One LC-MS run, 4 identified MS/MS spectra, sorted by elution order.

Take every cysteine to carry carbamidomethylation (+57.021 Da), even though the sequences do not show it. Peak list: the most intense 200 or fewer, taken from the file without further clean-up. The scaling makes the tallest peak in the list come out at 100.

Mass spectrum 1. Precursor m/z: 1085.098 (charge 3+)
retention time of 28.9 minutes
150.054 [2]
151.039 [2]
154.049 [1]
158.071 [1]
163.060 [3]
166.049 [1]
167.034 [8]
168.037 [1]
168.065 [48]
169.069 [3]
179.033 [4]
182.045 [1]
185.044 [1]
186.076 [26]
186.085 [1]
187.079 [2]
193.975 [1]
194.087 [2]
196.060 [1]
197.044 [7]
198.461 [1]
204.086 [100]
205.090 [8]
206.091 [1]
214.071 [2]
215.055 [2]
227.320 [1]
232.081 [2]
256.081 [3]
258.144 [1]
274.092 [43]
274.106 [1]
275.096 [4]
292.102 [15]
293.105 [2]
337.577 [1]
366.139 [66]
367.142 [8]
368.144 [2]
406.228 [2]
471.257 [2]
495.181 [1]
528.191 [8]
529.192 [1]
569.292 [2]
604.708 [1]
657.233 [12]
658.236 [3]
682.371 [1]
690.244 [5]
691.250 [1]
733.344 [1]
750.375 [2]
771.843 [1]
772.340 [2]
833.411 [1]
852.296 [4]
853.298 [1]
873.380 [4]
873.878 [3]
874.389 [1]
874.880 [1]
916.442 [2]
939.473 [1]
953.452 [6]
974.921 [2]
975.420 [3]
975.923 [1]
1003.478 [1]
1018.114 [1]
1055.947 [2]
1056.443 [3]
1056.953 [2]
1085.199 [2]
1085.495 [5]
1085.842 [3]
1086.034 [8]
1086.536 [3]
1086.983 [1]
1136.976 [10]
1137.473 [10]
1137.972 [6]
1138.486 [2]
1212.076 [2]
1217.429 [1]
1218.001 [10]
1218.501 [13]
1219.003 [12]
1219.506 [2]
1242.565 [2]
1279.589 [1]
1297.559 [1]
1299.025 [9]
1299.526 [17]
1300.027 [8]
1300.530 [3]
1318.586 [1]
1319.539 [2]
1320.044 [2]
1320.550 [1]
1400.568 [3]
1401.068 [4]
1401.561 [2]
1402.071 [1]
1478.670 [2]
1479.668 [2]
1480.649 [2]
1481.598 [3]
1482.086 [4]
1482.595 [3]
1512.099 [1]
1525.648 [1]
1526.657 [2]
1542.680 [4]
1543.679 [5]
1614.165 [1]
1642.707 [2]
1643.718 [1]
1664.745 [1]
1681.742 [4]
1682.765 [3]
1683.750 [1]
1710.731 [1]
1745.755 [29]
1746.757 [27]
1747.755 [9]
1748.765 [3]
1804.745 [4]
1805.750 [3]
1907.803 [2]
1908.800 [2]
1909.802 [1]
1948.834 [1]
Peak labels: 204.09 is HexNAc | 366.14 is HexHexNAc | 168.07 is HexNAc-2H2O | 274.09 is NeuAc-H2O | 1745.76 is Y1 | 1746.76 is Y1 isotope | 186.08 is HexNAc-H2O | 292.10 is NeuAc | 1218.50 is Y5^2 isotope | 1219.00 is Y5^2 2nd isotope | 657.23 is HexHexNAcNeuAc | 1136.98 is Y4^2 | 1137.47 is Y4^2 isotope | 1218.00 is Y5^2 | 1747.76 is Y1 2nd isotope | 367.14 is HexHexNAc isotope | 528.19 is Hex2HexNAc | 205.09 is HexNAc isotope | 1137.97 is Y4^2 2nd isotope | 1543.68 is Y0 isotope | 275.10 is NeuAc-H2O isotope | 1542.68 is Y0 | 873.38 is Y1^2 | 169.07 is HexNAc-2H2O isotope | 1056.44 is Y3^2 isotope | 658.24 is HexHexNAcNeuAc isotope | 975.42 is Y2^2 isotope | 873.88 is Y1^2 isotope | 1748.77 is Y1 3rd isotope | 1219.51 is Y5^2 3rd isotope | 1055.95 is Y3^2 | 569.29 is y5 | 974.92 is Y2^2 | 772.34 is Y0^2 isotope | 368.14 is HexHexNAc 2nd isotope | 1056.95 is Y3^2 2nd isotope | 187.08 is HexNAc-H2O isotope | 406.23 is y4 | 293.11 is NeuAc isotope | 916.44 is y8 | 1948.83 is Y2 | 682.37 is y6 | 975.92 is Y2^2 2nd isotope | 206.09 is HexNAc 2nd isotope | 1003.48 is y9 | 771.84 is Y0^2 | 939.47 is y9-CH4SO | 529.19 is Hex2HexNAc isotope
Proposed peptide: YDFN[+1710.5977]SSM[+15.9949]LYSTAK
Match probability: 90%
Alternative assignments: nothing close

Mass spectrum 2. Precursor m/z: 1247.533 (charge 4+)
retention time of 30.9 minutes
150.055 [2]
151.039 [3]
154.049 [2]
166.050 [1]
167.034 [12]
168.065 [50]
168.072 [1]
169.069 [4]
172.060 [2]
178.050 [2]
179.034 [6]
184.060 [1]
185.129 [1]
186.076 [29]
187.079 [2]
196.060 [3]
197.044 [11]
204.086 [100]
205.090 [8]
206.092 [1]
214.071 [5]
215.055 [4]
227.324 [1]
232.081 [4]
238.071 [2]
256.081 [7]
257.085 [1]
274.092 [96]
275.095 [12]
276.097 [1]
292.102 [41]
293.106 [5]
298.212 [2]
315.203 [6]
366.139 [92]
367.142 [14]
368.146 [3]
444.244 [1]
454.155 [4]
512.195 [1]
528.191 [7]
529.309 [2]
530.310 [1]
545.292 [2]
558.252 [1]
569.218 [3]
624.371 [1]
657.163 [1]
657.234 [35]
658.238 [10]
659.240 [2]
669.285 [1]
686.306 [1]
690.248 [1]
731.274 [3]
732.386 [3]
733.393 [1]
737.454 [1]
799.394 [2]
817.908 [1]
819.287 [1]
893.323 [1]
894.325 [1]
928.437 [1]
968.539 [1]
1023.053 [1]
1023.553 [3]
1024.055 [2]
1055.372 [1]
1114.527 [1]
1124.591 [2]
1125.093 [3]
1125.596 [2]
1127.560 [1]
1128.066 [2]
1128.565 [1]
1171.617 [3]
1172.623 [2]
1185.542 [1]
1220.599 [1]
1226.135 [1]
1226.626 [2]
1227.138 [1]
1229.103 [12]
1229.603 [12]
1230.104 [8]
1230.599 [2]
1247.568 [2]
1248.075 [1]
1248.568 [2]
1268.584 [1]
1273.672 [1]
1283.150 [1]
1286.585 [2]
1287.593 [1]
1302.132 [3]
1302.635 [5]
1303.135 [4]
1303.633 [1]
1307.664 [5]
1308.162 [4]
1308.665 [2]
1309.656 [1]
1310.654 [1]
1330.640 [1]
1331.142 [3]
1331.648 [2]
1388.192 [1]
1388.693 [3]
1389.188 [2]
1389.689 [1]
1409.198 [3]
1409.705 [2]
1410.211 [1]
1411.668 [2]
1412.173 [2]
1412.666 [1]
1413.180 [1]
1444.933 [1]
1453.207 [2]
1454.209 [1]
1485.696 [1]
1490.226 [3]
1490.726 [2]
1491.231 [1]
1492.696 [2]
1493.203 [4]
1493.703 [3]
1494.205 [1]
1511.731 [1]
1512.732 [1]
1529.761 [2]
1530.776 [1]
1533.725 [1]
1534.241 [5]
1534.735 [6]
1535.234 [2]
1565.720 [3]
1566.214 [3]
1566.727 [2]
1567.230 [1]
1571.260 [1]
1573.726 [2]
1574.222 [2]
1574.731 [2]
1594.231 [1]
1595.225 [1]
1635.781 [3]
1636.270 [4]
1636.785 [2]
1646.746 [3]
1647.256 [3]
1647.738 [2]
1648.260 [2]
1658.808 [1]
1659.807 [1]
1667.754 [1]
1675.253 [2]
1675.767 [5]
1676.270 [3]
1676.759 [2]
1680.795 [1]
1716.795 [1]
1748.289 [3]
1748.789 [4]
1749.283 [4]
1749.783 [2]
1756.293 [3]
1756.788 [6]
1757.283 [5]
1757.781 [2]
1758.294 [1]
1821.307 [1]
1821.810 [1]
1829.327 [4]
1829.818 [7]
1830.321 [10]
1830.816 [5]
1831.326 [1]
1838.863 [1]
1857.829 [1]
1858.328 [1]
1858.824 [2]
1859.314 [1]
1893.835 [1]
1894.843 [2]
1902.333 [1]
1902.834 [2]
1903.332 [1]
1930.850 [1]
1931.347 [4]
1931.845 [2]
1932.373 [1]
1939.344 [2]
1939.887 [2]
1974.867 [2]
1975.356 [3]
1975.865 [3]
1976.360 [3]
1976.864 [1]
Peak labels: 204.09 is HexNAc | 274.09 is NeuAc-H2O | 366.14 is HexHexNAc | 168.07 is HexNAc-2H2O | 292.10 is NeuAc | 657.23 is HexHexNAcNeuAc | 186.08 is HexNAc-H2O | 367.14 is HexHexNAc isotope | 1229.60 is Y1^2 isotope | 275.10 is NeuAc-H2O isotope | 1229.10 is Y1^2 | 658.24 is HexHexNAcNeuAc isotope | 205.09 is HexNAc isotope | 1230.10 is Y1^2 2nd isotope | 528.19 is Hex2HexNAc | 315.20 is y3 | 1302.64 is Y1+Fuc^2 isotope | 293.11 is NeuAc isotope | 1303.14 is Y1+Fuc^2 2nd isotope | 1493.20 is Y4^2 isotope | 169.07 is HexNAc-2H2O isotope | 1302.13 is Y1+Fuc^2 | 368.15 is HexHexNAc 2nd isotope | 1331.14 is Y2^2 isotope | 1493.70 is Y4^2 2nd isotope | 1286.59 is b13 | 1492.70 is Y4^2 | 1412.17 is Y3^2 isotope | 187.08 is HexNAc-H2O isotope | 659.24 is HexHexNAcNeuAc 2nd isotope | 1574.22 is Y5^2 isotope | 545.29 is y5 | 1411.67 is Y3^2 | 1230.60 is Y1^2 3rd isotope | 1573.73 is Y5^2 | 1574.73 is Y5^2 2nd isotope | 1128.07 is Y0^2 isotope | 799.39 is b8 | 1331.65 is Y2^2 2nd isotope | 1287.59 is b13 isotope | 1494.21 is Y4^2 3rd isotope | 1185.54 is b12 | 968.54 is y9 | 1412.67 is Y3^2 2nd isotope | 444.24 is y4 | 276.10 is NeuAc-H2O 2nd isotope | 1330.64 is Y2^2 | 1303.63 is Y1+Fuc^2 3rd isotope | 1127.56 is Y0^2 | 206.09 is HexNAc 2nd isotope | 1128.57 is Y0^2 2nd isotope | 686.31 is b7 | 1268.58 is b13-H2O | 1413.18 is Y3^2 3rd isotope
Proposed peptide: ADGTVNQIEGEATPVNLTEPAK, glycosylated (about 2733 Da of glycan, composition uncertain)
Match probability: 90%
Alternative assignments: nothing close

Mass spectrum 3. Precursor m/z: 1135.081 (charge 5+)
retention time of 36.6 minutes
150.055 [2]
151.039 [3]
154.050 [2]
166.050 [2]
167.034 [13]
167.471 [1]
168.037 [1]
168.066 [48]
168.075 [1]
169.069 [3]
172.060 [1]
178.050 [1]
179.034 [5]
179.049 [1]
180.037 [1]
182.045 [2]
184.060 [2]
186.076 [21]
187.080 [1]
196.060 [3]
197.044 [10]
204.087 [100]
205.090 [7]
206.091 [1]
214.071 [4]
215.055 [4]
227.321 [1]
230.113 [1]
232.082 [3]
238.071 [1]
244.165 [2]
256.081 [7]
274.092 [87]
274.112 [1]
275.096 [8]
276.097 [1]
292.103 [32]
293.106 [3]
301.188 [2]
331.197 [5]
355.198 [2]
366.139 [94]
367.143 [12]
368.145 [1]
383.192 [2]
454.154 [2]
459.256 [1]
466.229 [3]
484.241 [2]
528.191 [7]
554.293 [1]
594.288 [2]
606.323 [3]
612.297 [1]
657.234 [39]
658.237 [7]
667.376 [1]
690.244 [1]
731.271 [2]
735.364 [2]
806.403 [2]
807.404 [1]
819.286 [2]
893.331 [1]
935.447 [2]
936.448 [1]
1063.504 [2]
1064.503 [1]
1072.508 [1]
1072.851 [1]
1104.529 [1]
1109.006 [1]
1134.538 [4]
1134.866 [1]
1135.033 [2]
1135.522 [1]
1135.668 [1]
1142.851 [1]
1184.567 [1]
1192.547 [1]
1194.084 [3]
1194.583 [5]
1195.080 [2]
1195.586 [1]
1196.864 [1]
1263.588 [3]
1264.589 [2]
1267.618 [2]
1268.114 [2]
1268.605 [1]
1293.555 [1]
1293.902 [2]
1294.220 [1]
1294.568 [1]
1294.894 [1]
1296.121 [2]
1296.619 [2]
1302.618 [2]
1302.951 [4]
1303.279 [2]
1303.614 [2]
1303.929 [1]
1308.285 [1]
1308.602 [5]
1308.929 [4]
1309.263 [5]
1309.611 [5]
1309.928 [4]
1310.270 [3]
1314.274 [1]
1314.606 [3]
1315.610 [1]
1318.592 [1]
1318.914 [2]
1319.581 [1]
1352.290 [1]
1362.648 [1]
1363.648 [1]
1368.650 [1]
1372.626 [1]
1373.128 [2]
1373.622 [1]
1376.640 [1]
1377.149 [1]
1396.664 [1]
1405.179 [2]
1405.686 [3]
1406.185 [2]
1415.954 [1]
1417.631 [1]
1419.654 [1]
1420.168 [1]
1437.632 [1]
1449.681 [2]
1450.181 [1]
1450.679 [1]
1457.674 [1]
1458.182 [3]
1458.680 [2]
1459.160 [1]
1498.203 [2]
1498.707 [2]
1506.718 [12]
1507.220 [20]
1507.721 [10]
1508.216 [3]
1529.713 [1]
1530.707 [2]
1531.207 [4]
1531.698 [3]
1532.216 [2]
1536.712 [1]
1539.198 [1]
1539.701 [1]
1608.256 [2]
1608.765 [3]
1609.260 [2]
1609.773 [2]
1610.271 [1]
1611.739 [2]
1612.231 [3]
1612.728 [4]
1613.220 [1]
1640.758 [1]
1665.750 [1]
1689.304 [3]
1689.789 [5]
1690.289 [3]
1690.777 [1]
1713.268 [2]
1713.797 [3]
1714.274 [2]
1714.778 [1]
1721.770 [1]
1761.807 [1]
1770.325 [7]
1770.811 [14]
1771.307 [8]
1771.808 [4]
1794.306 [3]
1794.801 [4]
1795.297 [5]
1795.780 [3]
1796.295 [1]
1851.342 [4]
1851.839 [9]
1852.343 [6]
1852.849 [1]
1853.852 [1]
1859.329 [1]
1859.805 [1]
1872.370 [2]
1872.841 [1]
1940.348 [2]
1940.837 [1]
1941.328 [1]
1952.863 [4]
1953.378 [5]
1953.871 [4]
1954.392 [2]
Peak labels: 204.09 is HexNAc | 366.14 is HexHexNAc | 274.09 is NeuAc-H2O | 168.07 is HexNAc-2H2O | 657.23 is HexHexNAcNeuAc | 292.10 is NeuAc | 186.08 is HexNAc-H2O | 1507.22 is Y1^2 isotope | 1506.72 is Y1^2 | 367.14 is HexHexNAc isotope | 1507.72 is Y1^2 2nd isotope | 1851.84 is Y5^2 isotope | 275.10 is NeuAc-H2O isotope | 658.24 is HexHexNAcNeuAc isotope | 1770.33 is Y4^2 | 205.09 is HexNAc isotope | 528.19 is Hex2HexNAc | 1852.34 is Y5^2 2nd isotope | 331.20 is y3 | 1851.34 is Y5^2 | 1608.77 is Y2^2 isotope | 1263.59 is y11 | 293.11 is NeuAc isotope | 1508.22 is Y1^2 3rd isotope | 169.07 is HexNAc-2H2O isotope | 1405.69 is Y0^2 isotope | 606.32 is y5 | 1608.26 is Y2^2 | 1405.18 is Y0^2 | 735.36 is y6 | 806.40 is y7 | 1063.50 is y9 | 244.17 is y2 | 1264.59 is y11 isotope | 1609.26 is Y2^2 2nd isotope | 935.45 is y8 | 1406.19 is Y0^2 2nd isotope | 1609.77 is Y2^2 3rd isotope | 1449.68 is y13 | 1192.55 is y10 | 1536.71 is y14 | 1450.68 is y13 isotope | 1362.65 is y12 | 368.15 is HexHexNAc 2nd isotope | 554.29 is b5 | 206.09 is HexNAc 2nd isotope | 1852.85 is Y5^2 3rd isotope | 1064.50 is y9 isotope | 1363.65 is y12 isotope | 230.11 is internal TQ | 187.08 is HexNAc-H2O isotope | 459.26 is y4 | 667.38 is b6 | 936.45 is y8 isotope | 276.10 is NeuAc-H2O 2nd isotope | 807.40 is y7 isotope
Proposed peptide: LPTQN[+2861.0001]ITFQTESSVAEQEAEFQSPK isolated at M+1
Match probability: 90%
Alternative assignments: nothing close

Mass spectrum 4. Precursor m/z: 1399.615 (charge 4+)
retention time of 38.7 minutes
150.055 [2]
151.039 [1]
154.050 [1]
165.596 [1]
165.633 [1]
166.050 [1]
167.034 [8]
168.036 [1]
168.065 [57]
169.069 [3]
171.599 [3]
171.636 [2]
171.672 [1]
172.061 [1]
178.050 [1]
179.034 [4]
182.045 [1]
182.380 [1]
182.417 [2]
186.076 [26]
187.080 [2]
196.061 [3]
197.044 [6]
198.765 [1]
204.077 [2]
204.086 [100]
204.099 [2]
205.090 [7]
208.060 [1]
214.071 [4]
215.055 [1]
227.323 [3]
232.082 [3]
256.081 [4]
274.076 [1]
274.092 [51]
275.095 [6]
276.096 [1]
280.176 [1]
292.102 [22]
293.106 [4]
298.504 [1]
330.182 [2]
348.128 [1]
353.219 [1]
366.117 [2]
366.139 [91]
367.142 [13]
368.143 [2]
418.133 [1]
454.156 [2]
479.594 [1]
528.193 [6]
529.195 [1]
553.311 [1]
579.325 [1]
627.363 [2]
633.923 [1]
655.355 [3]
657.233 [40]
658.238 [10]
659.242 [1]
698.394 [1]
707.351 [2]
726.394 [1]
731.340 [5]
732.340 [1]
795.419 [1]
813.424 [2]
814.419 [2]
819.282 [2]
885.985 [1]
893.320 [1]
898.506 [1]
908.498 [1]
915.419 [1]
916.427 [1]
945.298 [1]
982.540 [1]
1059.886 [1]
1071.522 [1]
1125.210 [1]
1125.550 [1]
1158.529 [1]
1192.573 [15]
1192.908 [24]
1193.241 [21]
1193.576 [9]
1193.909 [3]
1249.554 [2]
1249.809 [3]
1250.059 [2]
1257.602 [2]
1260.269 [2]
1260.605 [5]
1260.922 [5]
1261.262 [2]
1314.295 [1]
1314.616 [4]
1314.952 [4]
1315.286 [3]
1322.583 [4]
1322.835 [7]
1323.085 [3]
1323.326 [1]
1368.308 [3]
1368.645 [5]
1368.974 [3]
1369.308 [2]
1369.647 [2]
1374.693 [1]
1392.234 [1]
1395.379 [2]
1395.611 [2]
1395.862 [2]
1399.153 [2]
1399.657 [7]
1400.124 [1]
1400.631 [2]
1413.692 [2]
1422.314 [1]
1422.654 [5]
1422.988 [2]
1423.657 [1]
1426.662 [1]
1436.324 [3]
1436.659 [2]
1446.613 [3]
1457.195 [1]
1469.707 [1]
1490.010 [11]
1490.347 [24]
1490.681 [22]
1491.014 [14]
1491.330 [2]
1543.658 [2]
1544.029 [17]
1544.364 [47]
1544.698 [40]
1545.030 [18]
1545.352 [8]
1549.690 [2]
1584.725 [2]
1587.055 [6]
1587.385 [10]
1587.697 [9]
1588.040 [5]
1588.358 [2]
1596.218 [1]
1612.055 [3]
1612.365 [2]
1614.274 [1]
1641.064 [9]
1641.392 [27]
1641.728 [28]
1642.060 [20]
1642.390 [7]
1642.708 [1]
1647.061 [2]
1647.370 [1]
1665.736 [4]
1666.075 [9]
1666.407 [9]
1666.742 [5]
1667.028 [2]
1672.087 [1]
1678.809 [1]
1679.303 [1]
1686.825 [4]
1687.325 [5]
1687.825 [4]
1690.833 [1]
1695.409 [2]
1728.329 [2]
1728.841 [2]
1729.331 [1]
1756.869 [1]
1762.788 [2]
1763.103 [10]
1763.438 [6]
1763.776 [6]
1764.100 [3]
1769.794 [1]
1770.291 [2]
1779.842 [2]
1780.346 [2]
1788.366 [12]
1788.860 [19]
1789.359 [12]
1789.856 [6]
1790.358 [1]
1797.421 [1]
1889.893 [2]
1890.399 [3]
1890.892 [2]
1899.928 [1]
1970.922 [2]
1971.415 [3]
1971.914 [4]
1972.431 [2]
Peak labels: 204.09 is HexNAc | 366.14 is HexHexNAc | 168.07 is HexNAc-2H2O | 186.08 is HexNAc-H2O | 1192.91 is Y1^3 isotope | 1193.24 is Y1^3 2nd isotope | 1788.86 is Y1^2 isotope | 1192.57 is Y1^3 | 367.14 is HexHexNAc isotope | 1789.36 is Y1^2 2nd isotope | 1788.37 is Y1^2 | 1193.58 is Y1^3 3rd isotope | 205.09 is HexNAc isotope | 1789.86 is Y1^2 3rd isotope | 528.19 is Hex2HexNAc | 731.34 is y6 | 1260.61 is Y2^3 isotope | 1687.33 is Y0^2 isotope | 1422.65 is Y5^3 isotope | 1368.65 is Y4^3 isotope | 1687.83 is Y0^2 2nd isotope | 1971.91 is Y3^2 2nd isotope | 1686.83 is Y0^2 | 169.07 is HexNAc-2H2O isotope | 1368.97 is Y4^3 2nd isotope | 1971.42 is Y3^2 isotope | 1890.40 is Y2^2 isotope | 655.36 is b6 | 1368.31 is Y4^3 | 1413.69 is y12 | 1260.27 is Y2^3 | 1972.43 is Y3^2 3rd isotope | 1890.89 is Y2^2 2nd isotope | 1422.99 is Y5^3 2nd isotope | 1369.31 is Y4^3 3rd isotope | 1257.60 is y10 | 368.14 is HexHexNAc 2nd isotope | 813.42 is b8 | 707.35 is y12^2 | 1970.92 is Y3^2 | 1889.89 is Y2^2 | 187.08 is HexNAc-H2O isotope | 627.36 is a6 | 330.18 is b3-H2O | 1422.31 is Y5^3 | 795.42 is b8-H2O | 915.42 is y8 | 726.39 is b7 | 529.20 is Hex2HexNAc isotope | 1071.52 is y9 | 1756.87 is y15 | 698.39 is a7 | 916.43 is y8 isotope | 732.34 is y6 isotope
Proposed peptide: FSLLGHASISCTVENETIGVWRPSPPTCEK, glycosylated (about 2223 Da of glycan, composition uncertain)
Match probability: 90%
Alternative assignments: nothing close

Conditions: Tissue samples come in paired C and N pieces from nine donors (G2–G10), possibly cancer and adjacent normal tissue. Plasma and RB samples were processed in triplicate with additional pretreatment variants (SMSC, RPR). Cleavage enzyme: trypsin. Note that fragmentation was by HCD.